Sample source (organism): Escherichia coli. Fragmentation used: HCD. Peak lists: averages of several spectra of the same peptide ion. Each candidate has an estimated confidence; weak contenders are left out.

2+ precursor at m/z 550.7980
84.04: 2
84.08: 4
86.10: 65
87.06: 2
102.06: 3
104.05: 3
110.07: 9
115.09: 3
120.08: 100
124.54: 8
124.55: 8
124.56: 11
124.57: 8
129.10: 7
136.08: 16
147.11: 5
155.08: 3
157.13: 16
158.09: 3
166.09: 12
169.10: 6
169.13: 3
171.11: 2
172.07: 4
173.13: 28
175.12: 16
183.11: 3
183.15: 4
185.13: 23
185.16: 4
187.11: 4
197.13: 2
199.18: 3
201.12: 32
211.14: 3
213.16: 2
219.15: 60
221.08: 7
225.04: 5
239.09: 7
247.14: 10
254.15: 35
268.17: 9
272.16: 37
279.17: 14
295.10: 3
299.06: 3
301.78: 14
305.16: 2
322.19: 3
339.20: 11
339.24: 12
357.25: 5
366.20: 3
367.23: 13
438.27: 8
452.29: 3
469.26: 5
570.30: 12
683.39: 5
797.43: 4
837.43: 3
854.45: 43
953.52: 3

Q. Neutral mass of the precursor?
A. It comes to 1099.581 Da, via (m/z − 1.00728) × 2.

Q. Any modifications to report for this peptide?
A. No, none.

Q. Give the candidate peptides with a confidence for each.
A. FVGNLTFFR
Posterior probability: 99%
Next best: none in contention

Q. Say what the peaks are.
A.
86.10	imm. L/I
87.06	imm. N
120.08	imm. F
158.09	y1-NH3
172.07	internal-GN
175.12	y1
219.15	a2
247.14	b2
305.16	y2-NH3
322.19	y2
469.26	y3
570.30	y4
683.39	y5
797.43	y6
837.43	y7-NH3
854.45	y7
953.52	y8

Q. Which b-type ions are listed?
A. b2.